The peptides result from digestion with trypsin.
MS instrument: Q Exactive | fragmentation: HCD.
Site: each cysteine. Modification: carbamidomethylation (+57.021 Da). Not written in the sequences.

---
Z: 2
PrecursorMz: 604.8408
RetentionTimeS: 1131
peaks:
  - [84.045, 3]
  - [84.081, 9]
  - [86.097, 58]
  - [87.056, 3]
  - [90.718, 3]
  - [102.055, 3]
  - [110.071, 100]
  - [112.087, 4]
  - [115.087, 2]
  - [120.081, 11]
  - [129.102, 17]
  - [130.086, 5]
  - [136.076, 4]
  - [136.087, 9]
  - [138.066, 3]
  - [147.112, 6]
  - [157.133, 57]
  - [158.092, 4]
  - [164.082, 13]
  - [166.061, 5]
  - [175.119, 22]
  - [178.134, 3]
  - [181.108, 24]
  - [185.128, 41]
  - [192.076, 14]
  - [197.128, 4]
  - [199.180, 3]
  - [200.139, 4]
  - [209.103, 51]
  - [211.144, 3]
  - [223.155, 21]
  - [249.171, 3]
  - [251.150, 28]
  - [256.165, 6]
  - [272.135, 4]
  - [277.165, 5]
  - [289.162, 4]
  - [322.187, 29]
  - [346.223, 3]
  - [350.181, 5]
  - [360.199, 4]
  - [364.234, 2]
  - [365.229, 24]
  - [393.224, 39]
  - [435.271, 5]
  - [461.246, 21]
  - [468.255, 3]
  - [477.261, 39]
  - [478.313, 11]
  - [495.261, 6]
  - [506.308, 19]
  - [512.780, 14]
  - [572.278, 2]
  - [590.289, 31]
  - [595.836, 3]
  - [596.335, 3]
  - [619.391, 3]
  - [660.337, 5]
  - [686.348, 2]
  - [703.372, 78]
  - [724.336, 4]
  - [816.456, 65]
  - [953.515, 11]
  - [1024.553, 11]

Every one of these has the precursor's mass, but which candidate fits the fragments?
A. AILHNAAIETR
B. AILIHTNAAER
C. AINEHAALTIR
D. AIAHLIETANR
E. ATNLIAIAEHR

Chosen: D (AIAHLIETANR).

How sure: 0.99
Fragment ions:
| m/z | ion |
|---|---|
| 84.045 | imm(E-H2O) |
| 86.097 | imm(L/I) |
| 87.056 | imm(N) |
| 102.055 | imm(E) |
| 110.071 | imm(H) |
| 112.087 | imm(R-NH3) |
| 157.133 | a2 |
| 158.092 | y1-NH3 |
| 175.119 | y1 |
| 181.108 | internal AH-CO |
| 185.128 | b2 |
| 209.103 | internal AH |
| 223.155 | internal HL-CO |
| 251.150 | internal HL |
| 256.165 | b3 |
| 272.135 | y2-NH3 |
| 289.162 | y2 |
| 322.187 | internal IAH |
| 360.199 | y3 |
| 364.234 | internal HLI |
| 365.229 | a4 |
| 393.224 | b4 |
| 435.271 | internal IAHL |
| 461.246 | y4 |
| 468.255 | y8-H2O++ |
| 477.261 | y8++ |
| 478.313 | a5 |
| 506.308 | b5 |
| 512.780 | y9++ |
| 572.278 | y5-H2O |
| 590.289 | y5 |
| 595.836 | p-H2O++ |
| 596.335 | p-H2O++ iso1 |
| 619.391 | b6 |
| 686.348 | y6-NH3 |
| 703.372 | y6 |
| 816.456 | y7 |
| 953.515 | y8 |
| 1024.553 | y9 |